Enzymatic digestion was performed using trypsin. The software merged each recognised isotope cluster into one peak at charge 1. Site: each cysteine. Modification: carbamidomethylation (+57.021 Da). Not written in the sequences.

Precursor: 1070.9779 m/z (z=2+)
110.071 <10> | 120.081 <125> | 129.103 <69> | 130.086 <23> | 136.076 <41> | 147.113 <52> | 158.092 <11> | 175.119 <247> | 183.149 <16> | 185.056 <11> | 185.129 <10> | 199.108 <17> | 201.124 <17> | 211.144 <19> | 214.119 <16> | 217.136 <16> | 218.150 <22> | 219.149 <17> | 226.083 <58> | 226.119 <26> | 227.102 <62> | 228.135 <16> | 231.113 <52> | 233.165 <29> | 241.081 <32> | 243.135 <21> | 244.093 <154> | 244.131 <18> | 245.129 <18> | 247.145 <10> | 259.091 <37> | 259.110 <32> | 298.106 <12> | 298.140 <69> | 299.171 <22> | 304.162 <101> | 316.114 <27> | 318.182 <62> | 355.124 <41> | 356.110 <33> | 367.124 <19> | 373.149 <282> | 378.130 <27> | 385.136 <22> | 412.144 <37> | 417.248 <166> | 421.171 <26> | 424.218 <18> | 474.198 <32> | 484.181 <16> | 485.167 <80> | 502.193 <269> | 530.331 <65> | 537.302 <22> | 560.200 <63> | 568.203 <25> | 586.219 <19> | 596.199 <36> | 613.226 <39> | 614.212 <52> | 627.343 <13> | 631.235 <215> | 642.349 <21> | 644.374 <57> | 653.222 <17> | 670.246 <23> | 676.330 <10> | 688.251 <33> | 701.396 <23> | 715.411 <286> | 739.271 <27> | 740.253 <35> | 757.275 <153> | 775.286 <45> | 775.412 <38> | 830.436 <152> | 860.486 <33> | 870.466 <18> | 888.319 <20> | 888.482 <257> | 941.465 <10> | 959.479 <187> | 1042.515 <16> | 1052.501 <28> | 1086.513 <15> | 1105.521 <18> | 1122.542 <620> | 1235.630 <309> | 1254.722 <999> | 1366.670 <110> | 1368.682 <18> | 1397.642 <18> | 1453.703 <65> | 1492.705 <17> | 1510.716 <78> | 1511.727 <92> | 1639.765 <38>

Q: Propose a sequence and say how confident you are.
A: [Gln->pyro-Glu]-QFNEEGSMIYEDANLLER 99%

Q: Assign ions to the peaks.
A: y1 = 175.12, y2 = 304.16, y3 = 417.25, y4 = 530.33, y5 = 644.37, y6 = 715.41, y7 = 830.44, y8 = 959.48, y9 = 1122.54, y10 = 1235.63, y11 = 1366.67, y12 = 1453.70, y13 = 1510.72, y14 = 1639.77, b2 = 259.11, b3 = 373.15, b4 = 502.19, b5 = 631.24, b6 = 688.25, b7 = 775.29, y1-NH3 = 158.09, y5-NH3 = 627.34, y8-H2O = 941.47, y9-NH3 = 1105.52, y13-H2O = 1492.71, b4-H2O = 484.18, b4-NH3 = 485.17, b5-H2O = 613.23, b5-NH3 = 614.21, b6-H2O = 670.25, b7-H2O = 757.28, b8-H2O = 888.32, a2 = 231.11, a4 = 474.20, internal MI-CO = 217.14, internal NE-H2O = 226.08, internal NL = 228.14, internal EE-H2O = 241.08, internal LE = 243.14, internal NE = 244.09, internal MI = 245.13, internal EE = 259.09, internal EEG-H2O = 298.11, internal ANL = 299.17, internal EEG = 316.11, F immonium = 120.08, Y immonium = 136.08, y13 isotope = 1511.73

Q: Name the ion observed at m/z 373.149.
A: Ion b3 is the peak at m/z 373.149: the first 3 residues (QFN), charge 1+.

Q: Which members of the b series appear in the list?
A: b2, b3, b4, b5, b6 and b7.

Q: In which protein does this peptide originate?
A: Protein polybromo-1 isoform X1 (LOC118270246, A0A9R0DVM1, Spodoptera frugiperda), residues 592 to 609; number of other genes with the same peptide: 3.

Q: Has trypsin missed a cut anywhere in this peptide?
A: Zero missed sites.